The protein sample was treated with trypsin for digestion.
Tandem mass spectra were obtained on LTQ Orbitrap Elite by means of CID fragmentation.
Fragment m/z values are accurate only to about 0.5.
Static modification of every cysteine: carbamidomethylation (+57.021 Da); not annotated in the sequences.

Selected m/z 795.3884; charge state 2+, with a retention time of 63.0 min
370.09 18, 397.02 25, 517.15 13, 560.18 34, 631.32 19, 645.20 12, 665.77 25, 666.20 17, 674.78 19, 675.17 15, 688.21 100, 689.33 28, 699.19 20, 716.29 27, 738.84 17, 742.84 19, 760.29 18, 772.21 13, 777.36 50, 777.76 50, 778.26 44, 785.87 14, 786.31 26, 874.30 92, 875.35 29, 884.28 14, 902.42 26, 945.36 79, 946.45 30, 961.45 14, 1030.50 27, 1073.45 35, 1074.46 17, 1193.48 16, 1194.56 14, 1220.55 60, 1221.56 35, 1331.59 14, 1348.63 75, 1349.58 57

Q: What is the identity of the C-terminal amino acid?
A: That is lysine (K).

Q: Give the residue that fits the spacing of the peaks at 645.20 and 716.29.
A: The separation is 71.09, consistent with alanine (A) at residue mass 71.04.

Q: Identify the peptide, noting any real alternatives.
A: IQQFQAWGAYSYK [99%]

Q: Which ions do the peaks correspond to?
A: 397.02 [y3], 560.18 [y4], 631.32 [y5], 688.21 [y6], 874.30 [y7], 945.36 [y8], 1073.45 [y9], 1220.55 [y10], 1348.63 [y11], 674.78 [y11++], 738.84 [y12++], 370.09 [b3], 517.15 [b4], 645.20 [b5], 716.29 [b6], 902.42 [b7], 1030.50 [b9], 1193.48 [b10], 1331.59 [y11-NH3], 665.77 [y11-H2O++], 699.19 [b6-NH3], 884.28 [b7-H2O], 786.31 [precursor-H2O++], 689.33 [y6 13C], 875.35 [y7 13C], 946.45 [y8 13C], 1074.46 [y9 13C], 1194.56 [b10 13C], 1221.56 [y10 13C], 1349.58 [y11 13C]